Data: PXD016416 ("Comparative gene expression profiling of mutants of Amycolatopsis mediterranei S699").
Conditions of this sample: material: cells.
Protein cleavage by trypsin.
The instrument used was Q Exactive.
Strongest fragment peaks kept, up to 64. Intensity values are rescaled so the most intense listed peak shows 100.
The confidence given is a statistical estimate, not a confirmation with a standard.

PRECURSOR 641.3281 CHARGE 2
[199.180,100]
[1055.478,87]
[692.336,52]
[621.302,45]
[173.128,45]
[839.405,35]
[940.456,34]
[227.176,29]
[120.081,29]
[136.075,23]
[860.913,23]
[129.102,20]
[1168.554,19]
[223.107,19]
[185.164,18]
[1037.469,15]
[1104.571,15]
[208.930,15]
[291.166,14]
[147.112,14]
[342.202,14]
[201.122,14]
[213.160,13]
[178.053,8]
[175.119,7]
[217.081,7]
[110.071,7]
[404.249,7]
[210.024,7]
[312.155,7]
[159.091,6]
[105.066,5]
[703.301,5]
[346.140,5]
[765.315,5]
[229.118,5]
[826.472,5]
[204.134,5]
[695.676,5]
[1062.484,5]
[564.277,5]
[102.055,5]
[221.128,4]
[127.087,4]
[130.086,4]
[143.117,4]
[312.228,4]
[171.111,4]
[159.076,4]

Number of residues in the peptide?
12 amino acid residues.

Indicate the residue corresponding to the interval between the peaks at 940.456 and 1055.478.
Taking the difference yields 115.022, in agreement with aspartate (D), residue mass 115.027.

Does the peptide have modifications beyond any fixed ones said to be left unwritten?
Yes, record carbamidomethylation on C8.

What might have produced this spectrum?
{"ILDTFAGC[Carbamidomethyl]LSGK": 0.99}

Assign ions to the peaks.
120.081  imm F
129.102  y1-H2O+
130.086  y1-NH3+
147.112  y1+
173.128  internal LS-CO
199.180  a2+
201.122  internal LS
204.134  y2+
217.081  internal DT
227.176  b2+
229.118  internal LD
291.166  y3+
342.202  b3+
404.249  y4+
564.277  y5+
621.302  y6+
692.336  y7+
839.405  y8+
940.456  y9+
1037.469  y10-H2O+
1055.478  y10+
1168.554  y11+

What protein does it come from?
Carbon monoxide dehydrogenase subunit G (RAM_09505, A0A9R0U780), residues 133 to 144.

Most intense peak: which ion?
The signal at m/z 199.180 corresponds to a2+, namely the first 2 residues (IL), charge 1+, minus CO.

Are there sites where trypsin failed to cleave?
Missed cleavages: none.

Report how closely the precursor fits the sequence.
Theoretical m/z 641.3290; mass error -1.4 ppm.